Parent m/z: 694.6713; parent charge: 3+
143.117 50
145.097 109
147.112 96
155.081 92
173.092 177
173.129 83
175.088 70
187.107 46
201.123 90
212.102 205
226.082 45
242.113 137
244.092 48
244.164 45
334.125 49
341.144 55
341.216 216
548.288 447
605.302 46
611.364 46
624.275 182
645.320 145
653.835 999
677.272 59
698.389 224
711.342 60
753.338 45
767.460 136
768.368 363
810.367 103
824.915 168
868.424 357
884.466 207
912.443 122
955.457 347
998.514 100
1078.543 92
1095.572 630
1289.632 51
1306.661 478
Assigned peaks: a(2) (145.097); y(1) (147.112); b(2)-H2O (155.081); b(2) (173.092); internal SL-CO (173.129); internal SL (201.123); internal PN (212.102); b(3)-H2O (242.113); y(2) (244.164); y(3) (341.216); y(9) 2+ (548.288); y(10) 2+ (605.302); y(5) (611.364); y(11)-NH3 2+ (645.320); y(11) 2+ (653.835); y(6) (698.389); y(12) 2+ (711.342); y(13) 2+ (768.368); y(14) 2+ (824.915); y(15) 2+ (868.424); y(7) (884.466); y(17) 2+ (955.457); y(8) (998.514); y(9)-NH3 (1078.543); y(9) (1095.572); y(11)-NH3 (1289.632); y(11) (1306.661)
Best candidate: ATSSSLNDPNPNWSNRPPK
Match probability: 99%
Calculated mass: 2080.9926 Da; Intensity explained: 86%; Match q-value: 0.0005; Cleavage: one end was not made by the enzyme; Residues whose order the peaks leave open: A1-T2, N15-R16

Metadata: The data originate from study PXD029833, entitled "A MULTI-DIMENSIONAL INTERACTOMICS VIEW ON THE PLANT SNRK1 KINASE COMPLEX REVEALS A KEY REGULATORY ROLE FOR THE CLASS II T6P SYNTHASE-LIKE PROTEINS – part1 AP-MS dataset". The sample was prepared from Arabidopsis thaliana. The peptides come from proteins digested with trypsin.